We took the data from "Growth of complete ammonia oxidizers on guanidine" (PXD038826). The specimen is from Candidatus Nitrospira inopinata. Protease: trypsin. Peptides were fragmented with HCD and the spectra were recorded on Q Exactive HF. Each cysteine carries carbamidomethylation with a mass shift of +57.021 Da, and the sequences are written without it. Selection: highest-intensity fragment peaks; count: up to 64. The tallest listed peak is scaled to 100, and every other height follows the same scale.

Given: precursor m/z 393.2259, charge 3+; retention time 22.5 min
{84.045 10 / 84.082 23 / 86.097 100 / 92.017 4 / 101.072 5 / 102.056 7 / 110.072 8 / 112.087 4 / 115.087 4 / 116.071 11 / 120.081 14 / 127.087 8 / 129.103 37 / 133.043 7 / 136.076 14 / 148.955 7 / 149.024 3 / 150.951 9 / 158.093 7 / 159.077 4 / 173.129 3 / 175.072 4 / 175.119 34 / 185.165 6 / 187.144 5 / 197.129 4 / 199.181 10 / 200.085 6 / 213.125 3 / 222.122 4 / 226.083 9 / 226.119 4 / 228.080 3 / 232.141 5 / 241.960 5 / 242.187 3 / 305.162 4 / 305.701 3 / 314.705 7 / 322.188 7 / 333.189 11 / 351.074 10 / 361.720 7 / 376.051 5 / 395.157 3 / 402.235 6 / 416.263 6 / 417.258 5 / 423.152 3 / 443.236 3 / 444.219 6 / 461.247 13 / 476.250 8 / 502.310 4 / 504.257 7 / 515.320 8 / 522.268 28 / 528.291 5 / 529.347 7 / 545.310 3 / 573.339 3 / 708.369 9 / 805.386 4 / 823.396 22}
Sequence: ILKDSVEAFR
Confidence in the match: 0.99
Other contenders: none
Molecular formula: C53H88N14O16 | Monoisotopic mass: 1176.6503 Da | Error: +4.7 ppm | Cleavages seen: 6 of 9 | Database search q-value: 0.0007 | Source protein: aldehyde dehydrogenase (NAD(+)) (NITINOP_2690, A0A0S4KWV5) | Species: Candidatus Nitrospira | Order taken from the database: S5-V6, E7-A8
What each peak is: 84.05 is E-H2O immonium, 84.08 is K-NH3 immonium, 86.10 is L/I immonium, 102.06 is E immonium, 112.09 is R-NH3 immonium, 120.08 is F immonium, 158.09 is y1-NH3, 175.12 is y1, 199.18 is a2, 242.19 is internal-LK, 305.16 is y2-NH3, 322.19 is y2, 476.25 is y8++, 504.26 is y4-H2O, 522.27 is y4, 708.37 is y6, 805.39 is y7-H2O, 823.40 is y7